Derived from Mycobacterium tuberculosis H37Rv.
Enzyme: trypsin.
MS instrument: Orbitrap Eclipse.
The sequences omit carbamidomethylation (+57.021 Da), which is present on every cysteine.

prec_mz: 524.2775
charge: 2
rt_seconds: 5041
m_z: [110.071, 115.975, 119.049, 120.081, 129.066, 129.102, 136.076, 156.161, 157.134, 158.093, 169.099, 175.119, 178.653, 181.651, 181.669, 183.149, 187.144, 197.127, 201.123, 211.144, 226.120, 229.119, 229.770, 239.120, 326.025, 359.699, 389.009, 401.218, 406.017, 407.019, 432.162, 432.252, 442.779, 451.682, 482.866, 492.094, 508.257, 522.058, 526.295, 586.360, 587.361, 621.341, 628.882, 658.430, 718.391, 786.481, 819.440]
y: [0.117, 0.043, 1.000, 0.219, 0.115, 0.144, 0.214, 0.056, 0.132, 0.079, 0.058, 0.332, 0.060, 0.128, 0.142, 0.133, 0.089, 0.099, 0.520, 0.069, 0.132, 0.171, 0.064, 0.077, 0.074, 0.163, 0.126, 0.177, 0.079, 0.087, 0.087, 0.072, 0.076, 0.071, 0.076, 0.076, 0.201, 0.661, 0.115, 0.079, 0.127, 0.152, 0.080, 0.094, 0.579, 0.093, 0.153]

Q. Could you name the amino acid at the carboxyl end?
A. Arginine [R].

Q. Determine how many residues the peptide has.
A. Number of residues: 9.

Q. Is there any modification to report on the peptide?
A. Negative.

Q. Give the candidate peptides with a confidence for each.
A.
- DLTPLFADR (0.99)

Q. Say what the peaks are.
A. 120.081 -> imm. F, 158.093 -> y1-NH3, 175.119 -> y1, 201.123 -> a2, 229.119 -> b2, 359.699 -> y6²⁺, 401.218 -> y7-H2O²⁺, 508.257 -> y4, 621.341 -> y5, 718.391 -> y6, 819.440 -> y7

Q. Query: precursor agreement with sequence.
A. The error is +0.8 ppm relative to the theoretical m/z of 524.2771.